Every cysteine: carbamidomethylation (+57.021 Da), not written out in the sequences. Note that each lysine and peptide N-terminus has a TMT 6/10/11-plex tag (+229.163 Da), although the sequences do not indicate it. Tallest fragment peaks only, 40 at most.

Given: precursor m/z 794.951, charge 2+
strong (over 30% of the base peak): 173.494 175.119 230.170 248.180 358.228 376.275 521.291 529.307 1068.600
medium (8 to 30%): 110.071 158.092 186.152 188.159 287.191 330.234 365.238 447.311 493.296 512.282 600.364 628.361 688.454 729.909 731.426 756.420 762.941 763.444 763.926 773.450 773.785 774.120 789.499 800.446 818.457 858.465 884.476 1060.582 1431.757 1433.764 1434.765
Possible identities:
  GAYPLSIEPTGVR	99%
Share of listed intensity explained: 56%
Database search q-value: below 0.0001
Measured neutral mass: 1587.887 Da
Peak assignments: 175.119 y1 +R, 529.307 y5, 858.465 y8 +SIE, 1068.600 y10 +PL, 287.191 b1 +G, 358.228 b2 +A, 521.291 b3 +Y, 731.426 b5 +PL, 818.457 b6 +S, 1060.582 b8 +IE, 158.092 y1-NH3, 512.282 y5-NH3, 800.446 b6-H2O, 330.234 a2, 493.296 a3, 230.170 tag ion

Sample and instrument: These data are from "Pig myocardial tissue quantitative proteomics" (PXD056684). The biological material was derived from Sus scrofa domesticus. Sample details: strain: Large White; material: myocardial tissue. The digesting enzyme was trypsin. The fragmentation method was HCD, and the measurements were made on Orbitrap Fusion.